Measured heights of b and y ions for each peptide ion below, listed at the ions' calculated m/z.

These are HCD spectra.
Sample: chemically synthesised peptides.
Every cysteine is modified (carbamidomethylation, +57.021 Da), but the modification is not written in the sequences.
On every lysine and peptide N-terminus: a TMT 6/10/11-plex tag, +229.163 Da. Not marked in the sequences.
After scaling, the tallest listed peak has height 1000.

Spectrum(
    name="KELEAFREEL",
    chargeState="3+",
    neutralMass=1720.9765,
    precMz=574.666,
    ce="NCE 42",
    mz=np.array([132.102, 261.145, 294.218, 358.739, 415.281, 479.802, 515.321, 546.288, 587.428, 588.855, 693.357, 716.471, 764.394, 893.436, 958.597, 1006.520, 1029.635, 1135.563, 1176.703]),
    intensity=np.array([190, 10, 170, 610, 240, 1000, 1000, 70, 30, 370, 60, 30, 250, 190, 30, 140, 30, 110, 20]),
    assignment=["y1+", "y2+", "b1++", "b2++", "b3++", "b4++", "b5++", "y4+", "b1+", "b6++", "y5+", "b2+", "y6+", "y7+", "b4+", "y8+", "b5+", "y9+", "b6+"]
)

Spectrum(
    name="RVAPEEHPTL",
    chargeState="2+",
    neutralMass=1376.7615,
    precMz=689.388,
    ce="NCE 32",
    mz=np.array([233.150, 330.202, 386.271, 391.740, 456.261, 467.261, 485.340, 524.790, 556.377, 573.317, 596.304, 623.841, 782.472, 822.399, 893.436, 911.515, 992.505, 1048.574]),
    intensity=np.array([180, 1000, 60, 20, 240, 70, 20, 970, 90, 190, 40, 160, 140, 30, 10, 340, 10, 560]),
    assignment=["y2+", "y3+", "b1+", "b5++", "b6++", "y4+", "b2+", "b7++", "b3+", "b8++", "y5+", "b9++", "b5+", "y7+", "y8+", "b6+", "y9+", "b7+"]
)

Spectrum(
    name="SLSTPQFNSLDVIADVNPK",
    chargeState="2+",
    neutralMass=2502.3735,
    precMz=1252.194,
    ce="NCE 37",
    mz=np.array([317.202, 376.276, 430.286, 473.328, 517.318, 587.371, 618.366, 686.440, 801.467, 843.477, 872.504, 985.588, 990.546, 1084.656, 1104.589, 1191.621, 1199.683, 1304.705, 1399.799, 1419.732, 1513.842, 1518.800, 1631.884, 1817.948]),
    intensity=np.array([240, 190, 200, 1000, 360, 170, 380, 160, 70, 150, 110, 60, 70, 40, 60, 40, 30, 20, 10, 110, 10, 30, 20, 20]),
    assignment=["b1+", "y1+", "b2+", "y2+", "b3+", "y3+", "b4+", "y4+", "y5+", "b6+", "y6+", "y7+", "b7+", "y8+", "b8+", "b9+", "y9+", "b10+", "y11+", "b11+", "y12+", "b12+", "b13+", "b15+"]
)

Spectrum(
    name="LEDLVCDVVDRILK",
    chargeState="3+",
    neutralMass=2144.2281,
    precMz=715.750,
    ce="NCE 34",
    mz=np.array([343.254, 376.276, 379.776, 472.297, 486.824, 489.360, 536.358, 587.324, 593.871, 602.444, 673.887, 700.408, 723.421, 758.545, 772.403, 779.963, 799.476, 837.477, 885.487, 901.998, 1074.534, 1173.602, 1387.698]),
    intensity=np.array([110, 200, 840, 90, 20, 140, 1000, 340, 30, 80, 40, 110, 50, 20, 70, 360, 100, 80, 20, 110, 240, 30, 70]),
    assignment=["b1+", "y1+", "y4++", "b2+", "y6++", "y2+", "y7++", "b3+", "y8++", "y3+", "y9++", "b4+", "y10++", "y4+", "b11++", "y11++", "b5+", "y12++", "b13++", "y13++", "b7+", "b8+", "b10+"]
)

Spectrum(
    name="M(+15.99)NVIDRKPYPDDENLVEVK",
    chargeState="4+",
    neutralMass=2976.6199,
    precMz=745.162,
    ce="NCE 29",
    mz=np.array([352.231, 376.276, 444.600, 475.344, 601.999, 604.387, 640.341, 666.397, 683.356, 703.455, 720.740, 721.370, 759.065, 792.087, 796.455, 816.539, 818.428, 835.102, 867.814, 868.124, 902.495, 930.582, 960.008, 1002.556, 1024.530, 1059.625, 1081.551, 1138.120, 1174.652, 1187.627, 1252.149]),
    intensity=np.array([27, 419, 14, 487, 162, 1000, 230, 27, 54, 554, 68, 514, 459, 257, 14, 68, 54, 135, 14, 41, 27, 27, 41, 14, 41, 81, 203, 108, 54, 27, 14]),
    assignment=["y4++", "y1+", "b7+++", "y2+", "b11+++", "y3+", "b12+++", "b7++", "b13+++", "y4+", "y14+++", "b14+++", "b15+++", "b16+++", "b9++", "y5+", "b5+", "b17+++", "y18+++", "b18+++", "b11++", "y6+", "b12++", "y13++", "b13++", "y7+", "b14++", "y15++", "y8+", "b16++", "b17++"]
)

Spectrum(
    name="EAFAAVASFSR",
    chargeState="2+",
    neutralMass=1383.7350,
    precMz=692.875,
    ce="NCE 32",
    mz=np.array([175.119, 262.151, 359.213, 409.219, 430.250, 496.251, 567.289, 577.318, 648.355, 666.357, 719.393, 737.394, 808.431, 818.461, 889.498, 955.500, 976.530, 1026.537, 1210.631]),
    intensity=np.array([620, 90, 1000, 60, 620, 110, 140, 450, 470, 160, 800, 270, 340, 480, 280, 320, 170, 450, 90]),
    assignment=["y1+", "y2+", "b1+", "y3+", "b2+", "y4+", "y5+", "b3+", "b4+", "y6+", "b5+", "y7+", "y8+", "b6+", "b7+", "y9+", "b8+", "y10+", "b10+"]
)

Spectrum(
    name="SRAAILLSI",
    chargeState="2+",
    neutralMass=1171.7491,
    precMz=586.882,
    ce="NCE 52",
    mz=np.array([132.102, 219.134, 308.192, 317.202, 364.734, 421.276, 473.303, 544.340, 615.378, 700.460, 728.462, 841.546]),
    intensity=np.array([587, 435, 1000, 196, 500, 152, 239, 304, 652, 978, 435, 109]),
    assignment=["y1+", "y2+", "b4++", "b1+", "b5++", "b6++", "b2+", "b3+", "b4+", "y7+", "b5+", "b6+"]
)

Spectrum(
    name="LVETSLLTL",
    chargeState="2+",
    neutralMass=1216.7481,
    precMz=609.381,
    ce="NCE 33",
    mz=np.array([132.102, 233.150, 343.254, 346.234, 442.323, 571.365, 672.413, 759.445, 872.529, 985.613, 1086.661]),
    intensity=np.array([80, 580, 40, 20, 60, 90, 100, 720, 1000, 380, 20]),
    assignment=["y1+", "y2+", "b1+", "y3+", "b2+", "b3+", "b4+", "b5+", "b6+", "b7+", "b8+"]
)

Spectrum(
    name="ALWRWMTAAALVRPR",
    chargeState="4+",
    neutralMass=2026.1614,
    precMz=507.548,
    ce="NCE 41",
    mz=np.array([175.119, 264.174, 272.172, 301.207, 320.716, 356.235, 378.740, 391.753, 414.291, 427.272, 428.273, 477.796, 527.341, 537.299, 538.633, 543.316, 576.328, 587.823, 600.371, 618.357, 636.356, 640.425, 658.860, 694.379, 711.462, 750.921, 782.500, 800.455, 807.446, 853.537, 954.584]),
    intensity=np.array([610, 80, 600, 350, 80, 90, 300, 150, 600, 240, 120, 570, 170, 160, 30, 510, 60, 380, 210, 70, 510, 170, 1000, 670, 180, 100, 90, 80, 40, 70, 50]),
    assignment=["y1+", "y4++", "y2+", "b1+", "y5++", "y6++", "b4++", "y7++", "b2+", "y8++", "y3+", "y9++", "y4+", "b6++", "y13+++", "y10++", "y14+++", "b7++", "b3+", "b14+++", "y11++", "y5+", "b9++", "b10++", "y6+", "b11++", "y7+", "b12++", "y13++", "y8+", "y9+"]
)

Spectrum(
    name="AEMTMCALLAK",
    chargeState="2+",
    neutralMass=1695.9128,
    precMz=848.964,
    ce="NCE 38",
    mz=np.array([301.207, 376.276, 430.250, 447.313, 560.397, 561.290, 634.342, 662.338, 673.481, 744.518, 793.379, 904.549, 953.409, 1024.446, 1035.589, 1136.637, 1137.530, 1250.615, 1267.677, 1321.652, 1396.720]),
    intensity=np.array([540, 1000, 920, 920, 640, 520, 100, 560, 340, 280, 360, 300, 500, 700, 210, 180, 640, 320, 110, 120, 80]),
    assignment=["b1+", "y1+", "b2+", "y2+", "y3+", "b3+", "y9++", "b4+", "y4+", "y5+", "b5+", "y6+", "b6+", "b7+", "y7+", "y8+", "b8+", "b9+", "y9+", "b10+", "y10+"]
)